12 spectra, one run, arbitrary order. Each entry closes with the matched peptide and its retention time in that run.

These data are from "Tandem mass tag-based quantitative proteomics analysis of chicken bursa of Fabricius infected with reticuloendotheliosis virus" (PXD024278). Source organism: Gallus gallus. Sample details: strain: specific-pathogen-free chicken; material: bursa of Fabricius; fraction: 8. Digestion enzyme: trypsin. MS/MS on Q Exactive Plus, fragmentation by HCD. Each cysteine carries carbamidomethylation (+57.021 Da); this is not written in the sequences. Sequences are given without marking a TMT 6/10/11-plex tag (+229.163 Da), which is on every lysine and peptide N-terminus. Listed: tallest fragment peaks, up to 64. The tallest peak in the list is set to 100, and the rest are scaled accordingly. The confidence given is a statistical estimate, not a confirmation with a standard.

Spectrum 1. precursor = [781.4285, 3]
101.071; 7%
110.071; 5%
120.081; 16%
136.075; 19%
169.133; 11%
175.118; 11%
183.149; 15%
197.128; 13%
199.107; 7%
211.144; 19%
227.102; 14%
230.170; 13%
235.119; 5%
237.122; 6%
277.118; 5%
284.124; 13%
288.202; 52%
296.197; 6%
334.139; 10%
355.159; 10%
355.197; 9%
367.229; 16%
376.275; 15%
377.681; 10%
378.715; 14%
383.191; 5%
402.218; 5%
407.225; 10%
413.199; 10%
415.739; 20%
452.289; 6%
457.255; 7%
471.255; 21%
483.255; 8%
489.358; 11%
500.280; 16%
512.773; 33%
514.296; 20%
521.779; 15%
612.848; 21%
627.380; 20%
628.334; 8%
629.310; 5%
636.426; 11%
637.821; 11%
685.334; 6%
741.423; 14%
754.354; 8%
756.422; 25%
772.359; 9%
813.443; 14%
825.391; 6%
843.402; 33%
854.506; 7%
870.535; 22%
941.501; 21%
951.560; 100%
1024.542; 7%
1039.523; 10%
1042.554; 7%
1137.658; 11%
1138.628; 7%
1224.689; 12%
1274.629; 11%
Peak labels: y1 +R = 175.118, y2 +L = 288.202, y4 +PD = 500.280, y5 +Q = 628.334, y6 +I = 741.423, y7 +L = 854.506, y8 +P = 951.560, y10 +SV = 1137.658, b1 +H = 367.229, b2 +F = 514.296, b3 +L = 627.380, b4 +E = 756.422, b4(2+) = 378.715, b5 +G = 813.443, b5(2+) = 407.225, b6 +Q = 941.501, b6(2+) = 471.255, b7 +T = 1042.554, b7(2+) = 521.779, y4-17 = 483.255, b7-18 = 1024.542, b7-18(2+) = 512.773, b9-18 = 1274.629, b9-18(2+) = 637.821, int. VP-28 = 169.133, int. PL-28 = 183.149, int. VP = 197.128, int. PL = 211.144, int. PLIQ = 452.289, imm. Q = 101.071, imm. H = 110.071, imm. F = 120.081, imm. Y = 136.075, cleaved tag = 230.170
Sequence: HFLEGQTYSVPLIQPDLR, high
tR = 28.5 min

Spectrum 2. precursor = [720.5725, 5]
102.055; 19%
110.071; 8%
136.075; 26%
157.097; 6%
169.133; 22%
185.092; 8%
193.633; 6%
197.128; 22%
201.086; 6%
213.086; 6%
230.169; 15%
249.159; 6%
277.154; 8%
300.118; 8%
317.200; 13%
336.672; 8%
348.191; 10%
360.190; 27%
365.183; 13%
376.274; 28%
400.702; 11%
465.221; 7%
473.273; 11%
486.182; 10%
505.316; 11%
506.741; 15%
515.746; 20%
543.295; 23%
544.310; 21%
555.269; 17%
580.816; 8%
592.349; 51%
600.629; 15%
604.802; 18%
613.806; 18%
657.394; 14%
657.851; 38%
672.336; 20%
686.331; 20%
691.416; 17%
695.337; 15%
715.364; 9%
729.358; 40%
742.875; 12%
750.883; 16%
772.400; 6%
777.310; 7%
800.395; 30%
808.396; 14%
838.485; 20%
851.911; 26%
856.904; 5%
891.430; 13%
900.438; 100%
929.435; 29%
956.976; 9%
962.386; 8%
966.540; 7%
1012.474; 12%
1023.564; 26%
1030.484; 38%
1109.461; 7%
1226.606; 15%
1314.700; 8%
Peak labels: y1 +K = 376.274, y2 +E = 505.316, y3 +S = 592.349, y4 +V = 691.416, y5 +F = 838.485, y6 +Q = 966.540, y7 +G = 1023.564, y8(2+) +H = 580.816, y10 +GP = 1314.700, y10(2+) = 657.851, y11(2+) +D = 715.364, y12(2+) +A = 750.883, y13(2+) +D = 808.396, y14(2+) +S = 851.911, y15(2+) +P = 900.438, y15(3+) = 600.629, y16(2+) +L = 956.976, b1 +S = 317.200, b3 +PE = 543.295, b4 +E = 672.336, b5 +G = 729.358, b6 +A = 800.395, b7 +E = 929.435, b8 +T = 1030.484, b10 +PV = 1226.606, y15-18(2+) = 891.430, b8-18 = 1012.474, a6 = 772.400, int. PS-28 = 157.097, int. PV-28 = 169.133, int. PS = 185.092, int. PV = 197.128, int. AE = 201.086, int. YL-28 = 249.159, int. YL = 277.154, int. PSD = 300.118, int. YLA = 348.191, int. PVY = 360.190, int. PVYL = 473.273, int. PSDAD = 486.182, int. PVYLA = 544.310, int. PVYLAL = 657.394, imm. E = 102.055, imm. H = 110.071, imm. Y = 136.075, cleaved tag = 230.169
Sequence: SPEEGAETPVYLALLPSDADGPHGQFVSEK, high
tR = 30.7 min

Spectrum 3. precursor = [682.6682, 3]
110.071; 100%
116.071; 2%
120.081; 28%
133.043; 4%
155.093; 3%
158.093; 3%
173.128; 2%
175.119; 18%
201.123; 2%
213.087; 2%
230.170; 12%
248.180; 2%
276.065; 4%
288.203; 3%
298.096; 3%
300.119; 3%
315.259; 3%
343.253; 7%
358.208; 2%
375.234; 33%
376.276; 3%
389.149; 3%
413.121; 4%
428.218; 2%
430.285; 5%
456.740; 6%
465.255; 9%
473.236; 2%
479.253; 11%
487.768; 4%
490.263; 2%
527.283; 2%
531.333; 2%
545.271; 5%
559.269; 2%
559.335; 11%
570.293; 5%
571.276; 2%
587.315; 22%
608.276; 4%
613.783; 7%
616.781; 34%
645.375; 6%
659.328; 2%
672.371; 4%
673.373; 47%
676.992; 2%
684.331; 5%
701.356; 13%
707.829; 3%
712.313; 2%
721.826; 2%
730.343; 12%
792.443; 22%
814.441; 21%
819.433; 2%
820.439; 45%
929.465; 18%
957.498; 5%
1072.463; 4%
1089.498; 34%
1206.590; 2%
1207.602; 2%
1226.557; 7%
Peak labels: y1 +R = 175.119, y2 +L = 288.203, y3 +S = 375.234, y4 +D = 490.263, y5 +P = 587.315, y6 +N = 701.356, y7 +L = 814.441, y8 +D = 929.465, y9 +C = 1089.498, y10 +H = 1226.557, y10(2+) = 613.783, b1 +I = 343.253, b2 +S = 430.285, b4 +EN = 673.373, b5 +F = 820.439, b6 +H = 957.498, b6(2+) = 479.253, b7(2+) +C = 559.269, b8(2+) +D = 616.781, b10(2+) +LN = 730.343, y1-17 = 158.093, y3-17 = 358.208, y4-17 = 473.236, y5-17 = 570.293, y6-17 = 684.331, y9-17 = 1072.463, b10-17(2+) = 721.826, a1 = 315.259, a3 = 531.333, a4 = 645.375, a5 = 792.443, precursor-17(3+) = 676.992, int. SL-28 = 173.128, int. SL = 201.123, int. PD = 213.087, int. CD = 276.065, int. HC = 298.096, int. PDS = 300.119, int. CDL = 389.149, int. HCD = 413.121, imm. H = 110.071, imm. F = 120.081, imm. C(cam) = 133.043, cleaved tag = 230.170
Sequence: ISENFHCDLNPDSLR, high
tR = 21.8 min

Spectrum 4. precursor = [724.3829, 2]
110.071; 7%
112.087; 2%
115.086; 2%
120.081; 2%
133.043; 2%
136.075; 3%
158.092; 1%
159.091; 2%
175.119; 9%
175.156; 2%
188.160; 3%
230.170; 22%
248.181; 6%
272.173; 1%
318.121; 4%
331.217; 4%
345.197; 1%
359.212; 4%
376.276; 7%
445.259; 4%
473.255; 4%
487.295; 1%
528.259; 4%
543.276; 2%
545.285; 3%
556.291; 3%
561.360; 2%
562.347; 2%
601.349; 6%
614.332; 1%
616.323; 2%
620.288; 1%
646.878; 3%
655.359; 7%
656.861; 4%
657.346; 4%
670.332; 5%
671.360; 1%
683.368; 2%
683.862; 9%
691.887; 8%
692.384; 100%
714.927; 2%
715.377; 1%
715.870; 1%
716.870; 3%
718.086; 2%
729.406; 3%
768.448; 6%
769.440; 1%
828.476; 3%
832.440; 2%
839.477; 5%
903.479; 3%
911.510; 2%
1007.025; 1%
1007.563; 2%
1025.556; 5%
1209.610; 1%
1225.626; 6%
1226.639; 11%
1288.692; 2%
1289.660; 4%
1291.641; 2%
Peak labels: y1 +R = 175.119, y4 +PLC = 545.285, y5 +A = 616.323, y6 +L = 729.406, y7 +V = 828.476, b1 +E = 359.212, b2 +N = 473.255, b3 +M(+15.99) = 620.288, b5 +VL = 832.440, b6 +A = 903.479, y1-17 = 158.092, y2-17 = 318.121, y4-17 = 528.259, y8-64 = 911.510, y9-64 = 1025.556, b3-64 = 556.291, b4-64 = 655.359, b5-64 = 768.448, b6-64 = 839.477, a1 = 331.217, a2 = 445.259, precursor-64(2+) = 692.384, precursor-18(2+) = 715.377, precursor-17(2+) = 715.870, imm. R-17 = 112.087, imm. C(cam) = 133.043, cleaved tag = 230.170
Sequence: ENM(+15.99)VLAPLCR, high
tR = 20.6 min

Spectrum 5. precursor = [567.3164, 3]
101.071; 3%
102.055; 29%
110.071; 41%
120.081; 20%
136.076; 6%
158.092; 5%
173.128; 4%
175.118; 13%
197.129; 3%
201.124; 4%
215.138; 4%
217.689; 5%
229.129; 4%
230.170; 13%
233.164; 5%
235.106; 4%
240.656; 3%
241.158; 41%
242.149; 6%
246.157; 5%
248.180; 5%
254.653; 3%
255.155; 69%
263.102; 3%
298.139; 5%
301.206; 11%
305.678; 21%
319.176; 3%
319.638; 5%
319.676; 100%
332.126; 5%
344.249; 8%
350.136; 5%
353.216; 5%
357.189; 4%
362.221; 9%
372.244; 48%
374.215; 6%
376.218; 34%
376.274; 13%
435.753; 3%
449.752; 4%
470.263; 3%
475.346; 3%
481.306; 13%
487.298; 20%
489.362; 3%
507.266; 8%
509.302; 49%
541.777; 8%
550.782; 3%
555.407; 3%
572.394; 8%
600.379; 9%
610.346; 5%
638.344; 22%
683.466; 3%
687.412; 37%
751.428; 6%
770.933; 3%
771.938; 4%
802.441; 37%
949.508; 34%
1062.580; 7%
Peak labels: y1 +R = 175.118, y2 +A = 246.157, y3 +Q = 374.215, y4 +L = 487.298, y5 +I = 600.379, y6 +S = 687.412, y7 +D = 802.441, y8 +F = 949.508, b1 +A = 301.206, b2 +A = 372.244, b3 +H = 509.302, b3(2+) = 255.155, b4 +E = 638.344, b4(2+) = 319.676, b5 +L = 751.428, b5(2+) = 376.218, b6(2+) +F = 449.752, b7(2+) +D = 507.266, b8(2+) +S = 550.782, y1-17 = 158.092, y2-17 = 229.129, y3-17 = 357.189, b8-18(2+) = 541.777, a2 = 344.249, a3 = 481.306, a4 = 610.346, int. SI-28 = 173.128, int. SI = 201.124, int. FD-28 = 235.106, int. LQ = 242.149, int. FD = 263.102, int. FDS-18 = 332.126, int. FDS = 350.136, imm. Q = 101.071, imm. E = 102.055, imm. H = 110.071, imm. F = 120.081, cleaved tag = 230.170
Sequence: AAHELFDSILQAR, high
tR = 27.3 min

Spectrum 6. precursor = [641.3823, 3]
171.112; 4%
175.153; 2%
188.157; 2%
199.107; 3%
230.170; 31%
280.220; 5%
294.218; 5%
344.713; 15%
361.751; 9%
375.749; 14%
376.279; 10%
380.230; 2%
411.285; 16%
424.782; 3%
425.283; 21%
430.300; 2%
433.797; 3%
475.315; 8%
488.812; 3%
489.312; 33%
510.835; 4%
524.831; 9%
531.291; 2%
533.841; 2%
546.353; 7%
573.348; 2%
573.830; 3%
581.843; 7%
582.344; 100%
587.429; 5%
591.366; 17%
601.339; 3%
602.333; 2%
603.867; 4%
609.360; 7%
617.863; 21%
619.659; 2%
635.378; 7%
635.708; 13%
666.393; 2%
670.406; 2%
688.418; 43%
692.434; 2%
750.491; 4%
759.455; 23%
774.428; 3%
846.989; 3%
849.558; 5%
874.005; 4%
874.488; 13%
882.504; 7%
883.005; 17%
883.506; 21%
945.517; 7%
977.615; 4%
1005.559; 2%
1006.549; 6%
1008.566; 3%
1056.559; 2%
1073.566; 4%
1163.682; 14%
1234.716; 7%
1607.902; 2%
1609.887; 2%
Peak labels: y1 +K = 376.279, y3 +TN = 591.366, y4 +P = 688.418, y4(2+) = 344.713, y5 +A = 759.455, y5(2+) = 380.230, y6 +D = 874.488, y7 +A = 945.517, b1 +K = 587.429, b1(2+) = 294.218, b2 +Y = 750.491, b2(2+) = 375.749, b3 +V = 849.558, b3(2+) = 425.283, b4 +Q = 977.615, b4(2+) = 489.312, b5(2+) +A = 524.831, b6 +D = 1163.682, b6(2+) = 582.344, b7 +A = 1234.716, b7(2+) = 617.863, b8(2+) +P = 666.393, y4-18 = 670.406, y8-17 = 1056.559, b6-17(2+) = 573.830, precursor-18(3+) = 635.378, precursor-17(3+) = 635.708, int. PT-28 = 171.112, int. PT = 199.107, cleaved tag = 230.170
Sequence: KYVQADAPTNK, high
tR = 14.5 min

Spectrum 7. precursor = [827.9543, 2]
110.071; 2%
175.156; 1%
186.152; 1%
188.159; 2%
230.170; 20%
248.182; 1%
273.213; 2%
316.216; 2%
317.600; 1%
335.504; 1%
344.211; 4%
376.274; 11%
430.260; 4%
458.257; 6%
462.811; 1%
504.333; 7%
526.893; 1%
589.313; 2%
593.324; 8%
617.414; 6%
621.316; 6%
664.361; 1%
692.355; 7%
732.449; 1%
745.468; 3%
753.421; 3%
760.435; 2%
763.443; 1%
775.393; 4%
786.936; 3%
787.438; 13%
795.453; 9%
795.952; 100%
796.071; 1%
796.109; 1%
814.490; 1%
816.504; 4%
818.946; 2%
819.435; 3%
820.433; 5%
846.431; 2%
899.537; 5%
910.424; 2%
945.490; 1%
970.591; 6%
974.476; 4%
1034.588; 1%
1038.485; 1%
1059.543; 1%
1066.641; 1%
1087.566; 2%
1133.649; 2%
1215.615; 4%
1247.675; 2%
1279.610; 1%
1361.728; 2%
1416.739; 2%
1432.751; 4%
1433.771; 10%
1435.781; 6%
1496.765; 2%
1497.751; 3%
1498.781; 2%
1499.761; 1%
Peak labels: y1 +K = 376.274, y2 +Q = 504.333, y3 +L = 617.414, y4 +Q = 745.468, y5 +A = 816.504, y7 +AM(+15.99) = 1034.588, b1 +N = 344.211, b2 +N = 458.257, b3 +Y = 621.316, b4 +A = 692.355, b6 +M(+15.99)A = 910.424, b7 +Q = 1038.485, b9 +LQ = 1279.610, y8-64 = 1133.649, b5-64 = 775.393, b6-64 = 846.431, b8-64 = 1087.566, a1 = 316.216, a2 = 430.260, a3 = 593.324, a4 = 664.361, precursor-64(2+) = 795.952, precursor-18(2+) = 818.946, precursor-17(2+) = 819.435, cleaved tag = 230.170
Sequence: NNYAM(+15.99)AQLQK, high
tR = 15.8 min

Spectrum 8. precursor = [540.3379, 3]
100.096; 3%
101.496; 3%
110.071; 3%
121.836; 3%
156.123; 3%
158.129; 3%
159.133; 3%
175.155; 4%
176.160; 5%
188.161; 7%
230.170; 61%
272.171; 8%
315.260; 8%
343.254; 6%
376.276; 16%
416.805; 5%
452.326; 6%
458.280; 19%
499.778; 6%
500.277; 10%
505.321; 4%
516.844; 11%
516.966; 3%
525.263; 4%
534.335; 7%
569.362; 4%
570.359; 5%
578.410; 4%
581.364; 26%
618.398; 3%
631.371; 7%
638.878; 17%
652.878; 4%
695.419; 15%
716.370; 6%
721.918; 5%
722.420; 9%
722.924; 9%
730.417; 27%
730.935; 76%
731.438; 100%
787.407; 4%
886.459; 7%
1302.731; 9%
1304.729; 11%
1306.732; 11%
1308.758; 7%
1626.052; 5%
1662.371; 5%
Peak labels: y1 +K = 376.276, y3(2+) +VK = 416.805, y4(2+) +A = 452.326, y5(2+) +E = 516.844, y6(2+) +E = 581.364, y7(2+) +D = 638.878, b1 +I = 343.254, b2 +D = 458.280, b4 +EE = 716.370, b5 +A = 787.407, b6 +V = 886.459, a1 = 315.260, precursor-18(3+) = 534.335, cleaved tag = 230.170
Sequence: IDEEAVKK, high
tR = 16.8 min

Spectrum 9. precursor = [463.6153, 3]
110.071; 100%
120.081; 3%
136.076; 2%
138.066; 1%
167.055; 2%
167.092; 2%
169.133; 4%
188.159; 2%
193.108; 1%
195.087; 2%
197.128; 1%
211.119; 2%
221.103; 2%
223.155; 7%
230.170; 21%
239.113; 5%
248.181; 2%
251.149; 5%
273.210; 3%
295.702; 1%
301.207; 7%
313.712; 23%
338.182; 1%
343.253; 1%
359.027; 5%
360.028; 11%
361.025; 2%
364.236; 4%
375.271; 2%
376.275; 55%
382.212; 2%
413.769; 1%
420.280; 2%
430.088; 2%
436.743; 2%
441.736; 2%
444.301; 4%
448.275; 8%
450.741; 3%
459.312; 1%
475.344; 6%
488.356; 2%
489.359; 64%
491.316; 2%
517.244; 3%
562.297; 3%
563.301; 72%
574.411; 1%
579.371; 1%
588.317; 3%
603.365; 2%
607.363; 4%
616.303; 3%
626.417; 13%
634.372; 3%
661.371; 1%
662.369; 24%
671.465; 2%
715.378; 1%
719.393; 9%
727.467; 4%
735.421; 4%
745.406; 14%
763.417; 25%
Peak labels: y1 +K = 376.275, y2 +L = 489.359, y3 +H = 626.417, y3(2+) = 313.712, y4 +T = 727.467, y4(2+) = 364.236, y5(2+) +V = 413.769, b1 +A = 301.207, b2 +F = 448.275, b3 +D = 563.301, b4 +V = 662.369, b5 +T = 763.417, b6(2+) +H = 450.741, b5-18 = 745.406, b6-18(2+) = 441.736, a1 = 273.210, a2 = 420.280, a4 = 634.372, a5 = 735.421, int. TH-28 = 211.119, int. TH-18 = 221.103, int. HL-28 = 223.155, int. TH = 239.113, int. HL = 251.149, int. VTH = 338.182, imm. H = 110.071, imm. F = 120.081, cleaved tag = 230.170
Sequence: AFDVTHLK, high
tR = 22.3 min

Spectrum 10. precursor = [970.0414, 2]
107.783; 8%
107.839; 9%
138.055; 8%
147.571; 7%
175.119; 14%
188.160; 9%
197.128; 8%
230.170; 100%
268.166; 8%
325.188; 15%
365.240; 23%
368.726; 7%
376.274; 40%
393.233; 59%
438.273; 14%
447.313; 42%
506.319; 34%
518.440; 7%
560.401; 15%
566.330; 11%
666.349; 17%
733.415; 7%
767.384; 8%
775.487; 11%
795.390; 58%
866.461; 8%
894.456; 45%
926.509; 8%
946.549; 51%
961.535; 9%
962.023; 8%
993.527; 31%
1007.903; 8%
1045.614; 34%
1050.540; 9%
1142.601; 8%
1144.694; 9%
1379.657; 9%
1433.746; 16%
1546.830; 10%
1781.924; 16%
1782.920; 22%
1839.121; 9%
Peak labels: y1 +K = 376.274, y2 +A = 447.313, y3 +I = 560.401, y5 +SQ = 775.487, y8 +GGG = 946.549, y9 +V = 1045.614, y10 +V = 1144.694, y12 +CE = 1433.746, y13 +I = 1546.830, b1 +Y = 393.233, b2 +I = 506.319, b3 +C = 666.349, b4 +E = 795.390, b5 +V = 894.456, b6 +V = 993.527, b7 +G = 1050.540, b11 = 1379.657, a1 = 365.240, a5 = 866.461, precursor-17(2+) = 961.535, cleaved tag = 230.170
Sequence: YICEVVGGGSQIAK, high
tR = 25.2 min

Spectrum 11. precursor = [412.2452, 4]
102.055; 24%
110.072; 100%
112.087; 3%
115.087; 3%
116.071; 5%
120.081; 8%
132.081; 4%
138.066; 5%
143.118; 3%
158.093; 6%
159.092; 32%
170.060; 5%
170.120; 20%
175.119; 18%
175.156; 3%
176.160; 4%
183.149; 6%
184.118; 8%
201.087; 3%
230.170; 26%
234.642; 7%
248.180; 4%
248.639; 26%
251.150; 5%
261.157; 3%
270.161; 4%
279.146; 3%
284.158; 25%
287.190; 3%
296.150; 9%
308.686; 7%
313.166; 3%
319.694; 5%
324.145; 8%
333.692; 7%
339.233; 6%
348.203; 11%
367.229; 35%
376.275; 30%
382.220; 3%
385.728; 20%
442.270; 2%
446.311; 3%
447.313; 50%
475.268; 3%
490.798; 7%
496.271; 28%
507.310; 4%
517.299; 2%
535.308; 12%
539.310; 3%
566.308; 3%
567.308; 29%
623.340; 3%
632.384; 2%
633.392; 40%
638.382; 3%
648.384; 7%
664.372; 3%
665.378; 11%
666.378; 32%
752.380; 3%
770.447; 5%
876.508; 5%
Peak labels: y1 +K = 376.275, y2 +A = 447.313, y3 +W = 633.392, y4 +H = 770.447, y4(2+) = 385.728, y5(2+) +L = 442.270, y6(2+) +P = 490.798, b1 +H = 367.229, b1(2+) = 184.118, b2 +E = 496.271, b2(2+) = 248.639, b3 +A = 567.308, b3(2+) = 284.158, b4 +V = 666.378, b4(2+) = 333.692, b5(2+) +P = 382.220, b6 +L = 876.508, y3-17(2+) = 308.686, a1 = 339.233, a3 = 539.310, a4 = 638.382, int. EA = 201.087, int. LH = 251.150, int. HW-28 = 296.150, int. HW = 324.145, int. PLH = 348.203, imm. E = 102.055, imm. H = 110.072, imm. W = 159.092, cleaved tag = 230.170
Sequence: HEAVPLHWAK, high
tR = 17.9 min

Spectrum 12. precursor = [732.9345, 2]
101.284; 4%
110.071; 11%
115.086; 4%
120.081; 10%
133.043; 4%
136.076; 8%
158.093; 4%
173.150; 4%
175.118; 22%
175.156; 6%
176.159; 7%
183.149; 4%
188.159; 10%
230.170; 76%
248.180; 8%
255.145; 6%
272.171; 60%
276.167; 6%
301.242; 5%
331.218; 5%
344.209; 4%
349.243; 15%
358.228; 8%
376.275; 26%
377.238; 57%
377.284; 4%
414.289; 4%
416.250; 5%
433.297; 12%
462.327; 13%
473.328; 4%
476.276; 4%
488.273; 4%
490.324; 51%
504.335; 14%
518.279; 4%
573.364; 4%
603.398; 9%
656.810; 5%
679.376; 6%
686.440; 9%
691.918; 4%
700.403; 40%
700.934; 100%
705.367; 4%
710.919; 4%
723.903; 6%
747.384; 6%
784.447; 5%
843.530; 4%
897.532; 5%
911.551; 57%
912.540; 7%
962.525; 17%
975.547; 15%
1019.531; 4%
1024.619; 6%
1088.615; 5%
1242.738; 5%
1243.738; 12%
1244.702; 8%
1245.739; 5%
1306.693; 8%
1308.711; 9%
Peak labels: y1 +K = 376.275, y2 +G = 433.297, y3 +A = 504.335, y4 +V = 603.398, y7 +PQM(+15.99) = 975.547, y7(2+) = 488.273, y8 +I = 1088.615, b1 +F = 377.238, b2 +I = 490.324, y5-64 = 686.440, y7-64 = 911.551, b6-64 = 897.532, a1 = 349.243, a2 = 462.327, precursor-64(2+) = 700.934, imm. F = 120.081, cleaved tag = 230.170
Sequence: FIPQM(+15.99)VAGK, high
tR = 24.2 min